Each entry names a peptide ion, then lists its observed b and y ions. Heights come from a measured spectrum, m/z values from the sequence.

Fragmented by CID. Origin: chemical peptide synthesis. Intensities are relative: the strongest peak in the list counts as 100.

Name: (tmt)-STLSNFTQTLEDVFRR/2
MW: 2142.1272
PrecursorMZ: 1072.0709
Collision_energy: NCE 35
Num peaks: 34
418.250 4 b2
478.288 1 y3
518.283 4 y8++
531.334 7 b3
577.357 49 y4
618.366 6 b4
632.836 5 y10++
692.384 16 y5
706.370 1 y11++
732.409 13 b5
763.392 2 y12++
806.908 3 y13++
821.426 2 y6
863.450 7 y14++
879.477 15 b6
913.973 9 y15++
934.510 3 y7
980.525 9 b7
985.015 35 b15++
1035.558 12 y8
1108.584 12 b8
1163.617 2 y9
1209.631 9 b9
1264.664 4 y10
1322.715 8 b10
1411.733 5 y11
1451.758 33 b11
1525.776 3 y12
1566.785 100 b12
1612.808 2 y13
1665.853 6 b13
1725.892 1 y14
1812.922 5 b14
1969.023 34 b15

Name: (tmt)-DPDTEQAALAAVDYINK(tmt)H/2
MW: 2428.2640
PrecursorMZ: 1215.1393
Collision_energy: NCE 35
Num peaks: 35
345.197 7 b1
442.250 1 b2
513.335 7 y2
557.277 40 b3
627.378 15 y3
630.351 1 y9++
658.325 5 b4
740.462 8 y4
787.367 16 b5
886.481 5 y14++
903.525 72 y5
915.426 24 b6
937.004 2 y15++
986.463 32 b7
1018.552 36 y6
1043.044 17 y17++
1057.500 48 b8
1117.620 27 y7
1137.604 100 b17++
1170.584 47 b9
1188.657 39 y8
1241.621 36 b10
1259.695 42 y9
1312.658 26 b11
1372.779 27 y10
1411.727 18 b12
1443.816 23 y11
1514.853 15 y12
1526.754 43 b13
1642.911 7 y13
1689.817 7 b14
1771.954 3 y14
1802.901 6 b15
1873.002 23 y15
1916.944 4 b16

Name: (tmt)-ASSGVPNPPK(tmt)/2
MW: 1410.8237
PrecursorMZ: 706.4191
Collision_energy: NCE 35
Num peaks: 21
301.207 5 b1
376.276 28 y1
388.239 3 b2
391.242 1 y5++
473.328 10 y2
475.271 5 b3
512.803 2 y8++
532.293 26 b4
556.319 1 y9++
570.381 67 y3
631.361 100 b5
684.424 51 y4
728.414 1 b6
781.477 92 y5
842.457 42 b7
880.545 3 y6
937.567 4 y7
939.510 3 b8
1024.599 4 y8
1036.562 3 b9
1111.631 5 y9

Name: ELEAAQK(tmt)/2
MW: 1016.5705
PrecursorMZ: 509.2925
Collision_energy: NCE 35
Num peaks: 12
243.134 6 b2
323.708 6 y4++
372.177 12 b3
376.276 100 y1
388.229 26 y5++
443.214 15 b4
444.771 9 y6++
504.334 79 y2
575.371 41 y3
642.309 21 b6
646.409 24 y4
775.451 6 y5

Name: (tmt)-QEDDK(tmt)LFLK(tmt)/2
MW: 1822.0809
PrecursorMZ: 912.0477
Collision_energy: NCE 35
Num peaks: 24
358.229 8 b1
376.276 31 y1
487.271 13 b2
489.360 20 y2
537.795 1 b5++
553.889 89 y5++
594.337 5 b6++
602.298 67 b3
611.402 64 y6++
636.428 26 y3
667.871 10 b7++
668.916 17 y7++
717.325 100 b4
724.414 29 b8++
733.437 17 y8++
749.512 14 y4
1074.583 13 b5
1106.770 86 y5
1187.667 22 b6
1221.797 58 y6
1334.736 22 b7
1336.824 13 y7
1447.820 29 b8
1465.867 15 y8

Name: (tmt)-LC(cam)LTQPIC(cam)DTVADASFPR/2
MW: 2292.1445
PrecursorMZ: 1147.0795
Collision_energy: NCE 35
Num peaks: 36
343.254 7 b1
419.240 2 y3
503.285 28 b2
506.272 5 y4
539.762 2 y10++
577.309 76 y5
616.369 20 b3
619.777 2 y11++
676.319 2 y12++
692.336 8 y6
717.417 30 b4
724.846 2 y13++
763.373 12 y7
845.475 81 b5
862.442 8 y8
895.941 3 y16++
942.528 4 b6
963.489 61 y9
975.956 5 y17++
1055.612 17 b7
1078.516 11 y10
1215.643 8 b8
1238.547 15 y11
1330.670 48 b9
1351.631 5 y12
1431.717 12 b10
1448.684 100 y13
1530.786 6 b11
1576.742 9 y14
1601.823 4 b12
1677.790 20 y15
1716.850 35 b13
1787.887 3 b14
1790.874 7 y16
1874.919 3 b15
1950.905 10 y17

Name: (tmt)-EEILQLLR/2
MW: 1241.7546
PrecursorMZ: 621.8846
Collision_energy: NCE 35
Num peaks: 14
175.119 4 y1
288.203 4 y2
359.213 22 b1
401.287 7 y3
488.255 55 b2
529.346 11 y4
601.339 70 b3
642.430 23 y5
714.424 43 b4
755.514 47 y6
842.482 100 b5
884.556 40 y7
955.566 77 b6
1068.650 42 b7